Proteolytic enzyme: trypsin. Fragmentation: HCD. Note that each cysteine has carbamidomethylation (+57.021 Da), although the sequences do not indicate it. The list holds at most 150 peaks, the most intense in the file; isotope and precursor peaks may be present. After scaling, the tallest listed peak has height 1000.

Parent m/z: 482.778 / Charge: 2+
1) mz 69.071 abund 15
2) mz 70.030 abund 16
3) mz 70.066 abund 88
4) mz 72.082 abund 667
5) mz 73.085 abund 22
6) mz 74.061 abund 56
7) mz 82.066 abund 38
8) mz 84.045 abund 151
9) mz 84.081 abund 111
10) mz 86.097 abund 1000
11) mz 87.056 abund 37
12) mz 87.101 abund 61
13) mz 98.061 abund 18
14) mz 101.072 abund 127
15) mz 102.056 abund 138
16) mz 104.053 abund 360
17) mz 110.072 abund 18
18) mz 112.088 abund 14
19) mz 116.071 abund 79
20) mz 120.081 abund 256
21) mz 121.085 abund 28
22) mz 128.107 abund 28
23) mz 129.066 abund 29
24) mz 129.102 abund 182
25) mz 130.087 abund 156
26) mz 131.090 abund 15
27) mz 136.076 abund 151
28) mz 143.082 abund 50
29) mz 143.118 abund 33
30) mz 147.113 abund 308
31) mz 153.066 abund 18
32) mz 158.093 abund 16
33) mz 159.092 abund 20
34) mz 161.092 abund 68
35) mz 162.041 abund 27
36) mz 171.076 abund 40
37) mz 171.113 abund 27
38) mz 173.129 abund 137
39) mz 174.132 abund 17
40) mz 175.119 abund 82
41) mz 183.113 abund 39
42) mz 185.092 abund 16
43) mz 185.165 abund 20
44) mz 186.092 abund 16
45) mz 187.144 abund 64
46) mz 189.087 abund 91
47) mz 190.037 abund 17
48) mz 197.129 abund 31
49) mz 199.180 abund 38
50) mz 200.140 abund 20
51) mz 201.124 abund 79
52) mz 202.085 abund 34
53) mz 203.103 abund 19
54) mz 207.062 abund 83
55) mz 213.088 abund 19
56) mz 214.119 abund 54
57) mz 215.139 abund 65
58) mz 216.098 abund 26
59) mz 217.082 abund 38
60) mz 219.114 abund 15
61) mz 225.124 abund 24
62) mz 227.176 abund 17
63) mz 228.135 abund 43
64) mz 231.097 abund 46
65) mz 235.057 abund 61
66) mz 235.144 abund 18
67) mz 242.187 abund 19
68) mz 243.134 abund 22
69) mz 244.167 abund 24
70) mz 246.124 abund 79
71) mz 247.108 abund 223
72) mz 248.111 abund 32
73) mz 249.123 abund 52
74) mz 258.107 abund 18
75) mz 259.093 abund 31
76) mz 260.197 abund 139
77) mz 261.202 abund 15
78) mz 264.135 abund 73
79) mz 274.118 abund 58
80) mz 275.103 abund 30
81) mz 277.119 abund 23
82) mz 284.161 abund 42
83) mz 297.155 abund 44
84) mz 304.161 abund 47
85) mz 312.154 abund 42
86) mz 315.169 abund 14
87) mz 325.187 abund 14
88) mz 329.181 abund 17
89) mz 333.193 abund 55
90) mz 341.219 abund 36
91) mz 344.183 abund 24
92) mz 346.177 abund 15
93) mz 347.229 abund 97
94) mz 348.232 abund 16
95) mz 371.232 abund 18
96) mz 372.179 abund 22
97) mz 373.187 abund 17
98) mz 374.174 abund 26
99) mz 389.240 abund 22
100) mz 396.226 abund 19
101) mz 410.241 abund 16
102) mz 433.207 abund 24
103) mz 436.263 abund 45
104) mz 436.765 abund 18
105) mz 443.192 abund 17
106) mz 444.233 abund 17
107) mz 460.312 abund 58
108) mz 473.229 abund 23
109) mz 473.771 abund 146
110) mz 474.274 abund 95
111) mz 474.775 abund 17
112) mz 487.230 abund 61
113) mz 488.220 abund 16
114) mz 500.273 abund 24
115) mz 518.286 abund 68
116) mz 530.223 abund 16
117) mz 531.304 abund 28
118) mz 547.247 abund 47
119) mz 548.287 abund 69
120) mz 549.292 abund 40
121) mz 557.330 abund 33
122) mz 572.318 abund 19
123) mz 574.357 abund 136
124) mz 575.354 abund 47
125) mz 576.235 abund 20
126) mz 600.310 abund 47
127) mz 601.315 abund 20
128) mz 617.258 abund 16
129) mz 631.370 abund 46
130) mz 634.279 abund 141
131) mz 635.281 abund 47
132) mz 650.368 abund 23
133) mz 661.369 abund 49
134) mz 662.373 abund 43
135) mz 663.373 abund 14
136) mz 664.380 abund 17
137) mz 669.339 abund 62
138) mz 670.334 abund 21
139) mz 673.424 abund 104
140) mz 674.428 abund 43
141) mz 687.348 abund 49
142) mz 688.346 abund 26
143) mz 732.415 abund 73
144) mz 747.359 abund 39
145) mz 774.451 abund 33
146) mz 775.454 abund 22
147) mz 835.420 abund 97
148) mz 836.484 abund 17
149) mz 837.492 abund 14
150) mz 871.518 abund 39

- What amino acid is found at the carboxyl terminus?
  Lysine, i.e. K.

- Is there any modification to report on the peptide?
  No, none to report.

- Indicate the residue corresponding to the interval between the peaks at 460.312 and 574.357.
  The interval measures 114.045 and matches asparagine (N), residue mass 114.043.

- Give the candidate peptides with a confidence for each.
  1. QYVNLSIK (confident, 99%)

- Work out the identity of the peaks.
  72.082 → imm. V
73.085 → imm. V 13C
84.045 → imm. Q-NH3
84.081 → imm. K-NH3
86.097 → imm. L/I
87.056 → imm. N
87.101 → imm. L/I 13C
101.072 → a1
129.102 → y1-H2O
130.087 → y1-NH3
131.090 → y1-NH3 13C
136.076 → imm. Y
147.113 → y1
173.129 → internal-LS-CO
174.132 → internal-LS-CO 13C
183.113 → internal-LS-H2O
200.140 → internal-NL-CO
201.124 → internal-LS
214.119 → internal-VN
228.135 → internal-NL
242.187 → y2-H2O
260.197 → y2
261.202 → y2 13C
264.135 → a2
274.118 → b2-H2O
275.103 → b2-NH3
297.155 → internal-NLS-H2O
315.169 → internal-NLS
347.229 → y3
348.232 → y3 13C
373.187 → b3-H2O
374.174 → b3-NH3
460.312 → y4
473.771 → prec-H2O²⁺
474.274 → prec-H2O²⁺ 13C
474.775 → prec-H2O²⁺ 13C2
487.230 → b4-H2O
488.220 → b4-NH3
557.330 → y5-NH3
574.357 → y5
600.310 → b5-H2O
601.315 → b5-H2O 13C
673.424 → y6
674.428 → y6 13C
687.348 → b6-H2O
688.346 → b6-H2O 13C
836.484 → y7
837.492 → y7 13C

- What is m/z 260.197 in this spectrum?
  m/z 260.197 is due to y2, that is, the last 2 residues (IK), charge 1+.

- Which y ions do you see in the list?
  y1, y2, y3, y4, y5, y6 and y7.

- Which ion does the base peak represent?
  m/z 86.097 corresponds to imm. L/I, i.e. the immonium ion of leucine or isoleucine.